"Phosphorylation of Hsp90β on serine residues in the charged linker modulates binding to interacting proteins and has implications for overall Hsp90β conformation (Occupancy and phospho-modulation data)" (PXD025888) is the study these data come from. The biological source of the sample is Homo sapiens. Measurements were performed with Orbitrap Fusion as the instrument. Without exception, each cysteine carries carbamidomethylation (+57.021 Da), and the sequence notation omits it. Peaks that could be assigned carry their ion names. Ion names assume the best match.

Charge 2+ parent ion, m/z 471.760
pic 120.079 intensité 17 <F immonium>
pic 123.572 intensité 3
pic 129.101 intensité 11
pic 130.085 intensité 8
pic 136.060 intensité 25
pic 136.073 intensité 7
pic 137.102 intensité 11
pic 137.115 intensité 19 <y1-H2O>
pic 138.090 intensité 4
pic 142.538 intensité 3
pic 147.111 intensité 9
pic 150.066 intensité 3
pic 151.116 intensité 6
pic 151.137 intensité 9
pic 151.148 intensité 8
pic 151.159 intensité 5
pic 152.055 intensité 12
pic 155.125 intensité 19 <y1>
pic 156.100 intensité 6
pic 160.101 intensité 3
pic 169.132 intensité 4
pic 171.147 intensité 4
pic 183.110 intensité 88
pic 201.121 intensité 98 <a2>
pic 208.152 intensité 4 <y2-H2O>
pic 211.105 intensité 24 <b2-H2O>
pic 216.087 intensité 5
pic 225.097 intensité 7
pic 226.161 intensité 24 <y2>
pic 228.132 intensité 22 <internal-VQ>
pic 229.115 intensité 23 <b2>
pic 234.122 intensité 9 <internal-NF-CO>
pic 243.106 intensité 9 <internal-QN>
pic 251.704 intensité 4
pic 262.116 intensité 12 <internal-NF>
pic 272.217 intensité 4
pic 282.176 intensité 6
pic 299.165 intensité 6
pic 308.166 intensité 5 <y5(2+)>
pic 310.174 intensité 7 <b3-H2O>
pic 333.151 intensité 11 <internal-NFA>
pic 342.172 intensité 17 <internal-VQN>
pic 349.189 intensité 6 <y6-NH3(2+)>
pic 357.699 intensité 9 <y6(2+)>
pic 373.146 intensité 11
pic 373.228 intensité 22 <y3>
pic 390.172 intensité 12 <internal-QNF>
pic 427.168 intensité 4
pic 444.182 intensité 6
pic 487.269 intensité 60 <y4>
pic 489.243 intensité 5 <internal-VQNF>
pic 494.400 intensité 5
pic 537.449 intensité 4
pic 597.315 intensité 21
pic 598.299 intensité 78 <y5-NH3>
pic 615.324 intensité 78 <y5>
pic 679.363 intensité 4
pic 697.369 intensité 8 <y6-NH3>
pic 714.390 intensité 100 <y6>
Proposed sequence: EVVQNFAK[Label:13C(6)15N(2)] (confidence 0.99)
Modifications: a heavy SILAC label on K8
Formula: C36[13C]6H67N9[15N]2O13
Monoisotopic mass: 941.5062 Da
Bond coverage: 6 of 7
Taxon: Homo sapiens
Observed mass: 941.505 Da